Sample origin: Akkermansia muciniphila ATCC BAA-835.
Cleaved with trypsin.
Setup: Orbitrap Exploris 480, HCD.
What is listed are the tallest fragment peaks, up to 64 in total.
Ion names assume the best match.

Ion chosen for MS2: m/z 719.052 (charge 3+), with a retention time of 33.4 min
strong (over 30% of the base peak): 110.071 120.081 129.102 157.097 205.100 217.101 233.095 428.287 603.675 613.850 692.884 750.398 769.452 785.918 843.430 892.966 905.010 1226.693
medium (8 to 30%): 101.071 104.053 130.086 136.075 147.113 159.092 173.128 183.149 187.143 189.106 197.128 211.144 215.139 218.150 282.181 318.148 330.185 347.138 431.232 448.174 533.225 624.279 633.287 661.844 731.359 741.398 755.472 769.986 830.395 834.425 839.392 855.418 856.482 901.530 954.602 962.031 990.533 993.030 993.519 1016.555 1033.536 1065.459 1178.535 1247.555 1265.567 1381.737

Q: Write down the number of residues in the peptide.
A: It contains 19 residues.

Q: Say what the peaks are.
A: y1 +K = 147.113 | y2 +A = 218.150 | y4 +PL = 428.287 | y7 +DLV = 755.472 | y9 +AK = 954.602 | y14(2+) = 769.452 | y15(2+) +C(+71.04) = 856.482 | y16(2+) +P = 905.010 | y16(3+) = 603.675 | y17(2+) +N = 962.031 | b2 +TM = 233.095 | b3 +N = 347.138 | y1-H2O = 129.102 | y1-NH3 = 130.086 | a2 = 205.100 | int(PLA) = 282.181 | immonium M = 104.053 | immonium H = 110.071 | immonium F = 120.081

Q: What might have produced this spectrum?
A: TMNPC(+71.04)FVTHVAKDLVPLAK
Estimated confidence: 0.85
Alternatives: something else (confidence 0.15)